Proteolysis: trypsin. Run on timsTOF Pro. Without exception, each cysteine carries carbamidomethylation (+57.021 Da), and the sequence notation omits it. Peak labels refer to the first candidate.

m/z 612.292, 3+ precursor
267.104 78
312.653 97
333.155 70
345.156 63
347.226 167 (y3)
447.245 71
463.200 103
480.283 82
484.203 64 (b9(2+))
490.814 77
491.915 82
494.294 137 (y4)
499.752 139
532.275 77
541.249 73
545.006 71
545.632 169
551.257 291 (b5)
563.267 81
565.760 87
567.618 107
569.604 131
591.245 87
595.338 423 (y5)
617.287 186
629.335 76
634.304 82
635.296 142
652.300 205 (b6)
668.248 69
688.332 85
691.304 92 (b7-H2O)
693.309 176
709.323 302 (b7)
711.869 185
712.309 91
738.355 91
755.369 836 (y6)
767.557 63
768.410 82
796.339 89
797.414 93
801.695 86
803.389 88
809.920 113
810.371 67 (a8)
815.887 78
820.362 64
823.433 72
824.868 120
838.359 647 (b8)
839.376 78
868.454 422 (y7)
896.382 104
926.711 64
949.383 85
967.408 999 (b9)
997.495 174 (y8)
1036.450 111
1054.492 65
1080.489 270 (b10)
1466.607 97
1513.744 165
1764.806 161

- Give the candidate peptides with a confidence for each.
  AVNHETGEELCTFSLK (0.99)

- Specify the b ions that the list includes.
  b5, b6, b7, b8, b9 and b10.

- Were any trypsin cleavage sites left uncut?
  Zero.